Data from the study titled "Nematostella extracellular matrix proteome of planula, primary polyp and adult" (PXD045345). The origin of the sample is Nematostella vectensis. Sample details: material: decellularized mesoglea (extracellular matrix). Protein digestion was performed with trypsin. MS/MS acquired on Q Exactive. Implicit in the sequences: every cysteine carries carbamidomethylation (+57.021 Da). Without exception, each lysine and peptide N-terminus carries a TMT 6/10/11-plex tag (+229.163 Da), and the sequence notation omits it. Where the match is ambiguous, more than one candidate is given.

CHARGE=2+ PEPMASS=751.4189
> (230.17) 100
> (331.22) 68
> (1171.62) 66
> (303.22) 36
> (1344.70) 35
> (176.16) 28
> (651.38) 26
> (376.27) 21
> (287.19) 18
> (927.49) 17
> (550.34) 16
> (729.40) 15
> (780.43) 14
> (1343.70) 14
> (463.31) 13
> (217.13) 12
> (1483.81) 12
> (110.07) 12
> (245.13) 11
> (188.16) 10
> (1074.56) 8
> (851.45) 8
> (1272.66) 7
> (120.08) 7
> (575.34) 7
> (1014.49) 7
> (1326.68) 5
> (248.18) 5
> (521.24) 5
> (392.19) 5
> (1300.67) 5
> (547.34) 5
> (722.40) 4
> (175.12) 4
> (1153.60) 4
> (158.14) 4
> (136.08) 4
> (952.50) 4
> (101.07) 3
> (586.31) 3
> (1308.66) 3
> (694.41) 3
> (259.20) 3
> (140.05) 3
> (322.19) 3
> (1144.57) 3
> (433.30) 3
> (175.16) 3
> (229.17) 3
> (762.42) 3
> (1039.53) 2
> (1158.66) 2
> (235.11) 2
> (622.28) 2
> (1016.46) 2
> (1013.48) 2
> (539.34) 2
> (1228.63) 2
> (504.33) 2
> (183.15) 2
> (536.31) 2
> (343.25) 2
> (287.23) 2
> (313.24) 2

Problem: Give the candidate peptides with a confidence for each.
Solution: TPFFETSSK - 0.99

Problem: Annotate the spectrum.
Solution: 120.08 [imm F] | 217.13 [internal PF-CO] | 230.17 [intact tag] | 245.13 [internal PF] | 303.22 [a1] | 331.22 [b1] | 376.27 [y1] | 392.19 [internal PFF] | 463.31 [y2] | 521.24 [internal PFFE] | 547.34 [a3] | 550.34 [y3] | 575.34 [b3] | 586.31 [y8++] | 622.28 [internal PFFET] | 651.38 [y4] | 694.41 [a4] | 722.40 [b4] | 762.42 [y5-H2O] | 780.43 [y5] | 851.45 [b5] | 927.49 [y6] | 952.50 [b6] | 1039.53 [b7] | 1074.56 [y7] | 1153.60 [y8-H2O] | 1171.62 [y8]

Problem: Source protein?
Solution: Ras-related protein Rab-20 (NEMVEDRAFT_v1g228748, A7RU11), residues 158 to 166.

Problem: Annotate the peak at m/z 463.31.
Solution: The annotation at m/z 463.31 is y2, which stands for the last 2 residues (SK), charge 1+.